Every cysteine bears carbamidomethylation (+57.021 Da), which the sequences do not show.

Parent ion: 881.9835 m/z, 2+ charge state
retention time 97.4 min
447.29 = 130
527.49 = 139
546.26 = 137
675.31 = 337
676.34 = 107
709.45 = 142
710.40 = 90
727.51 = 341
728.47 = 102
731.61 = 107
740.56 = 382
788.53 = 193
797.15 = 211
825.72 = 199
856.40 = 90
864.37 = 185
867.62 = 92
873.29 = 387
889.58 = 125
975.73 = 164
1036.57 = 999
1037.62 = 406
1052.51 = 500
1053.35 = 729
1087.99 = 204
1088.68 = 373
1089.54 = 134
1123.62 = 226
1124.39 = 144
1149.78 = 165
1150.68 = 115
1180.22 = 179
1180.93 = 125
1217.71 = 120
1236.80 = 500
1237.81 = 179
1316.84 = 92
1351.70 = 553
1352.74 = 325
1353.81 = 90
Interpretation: IGLKDSIFTIEVNGEK, almost certain, 99%
Modifications: none
Elemental formula: C79H131N19O26
Calculated monoisotopic mass: 1761.9513 Da
Mass error: +0.7 ppm
Intensity explained: 73%
Bonds covered: 12 of 15
Species: Staphylococcus aureus
Matched peaks:
1036.57 y9
1351.70 y12
1236.80 y11
1037.62 y9 isotope
873.29 prec-H2O 2+
740.56 y13 2+
1088.68 b10
727.51 b7
675.31 y6
1352.74 y12 isotope
797.15 y14 2+
825.72 y15 2+
788.53 y7
1237.81 y11 isotope
1149.78 y10
975.73 b9
709.45 b7-H2O
527.49 b5
546.26 y5
1089.54 b10 isotope
447.29 y4
889.58 y8
1217.71 b11
1150.68 y10 isotope
731.61 y13-H2O 2+
676.34 y6 isotope
728.47 b7 isotope
1316.84 b12

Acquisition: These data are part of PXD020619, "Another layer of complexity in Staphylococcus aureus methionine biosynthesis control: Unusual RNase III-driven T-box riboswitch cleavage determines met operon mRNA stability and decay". Sample species: Staphylococcus aureus subsp. aureus str. Newman. Sample details: strain: Newman; material: cells; medium: chemically defined medium without methionine; treatment: methionine addition after methionine deprivation; dose: 10 mM methionine; time: 60 min after methionine addition; method: Orbitrap Elite, label-free. Protease: trypsin. Fragmentation was done with CID. Fragment tolerance: 0.5 m/z.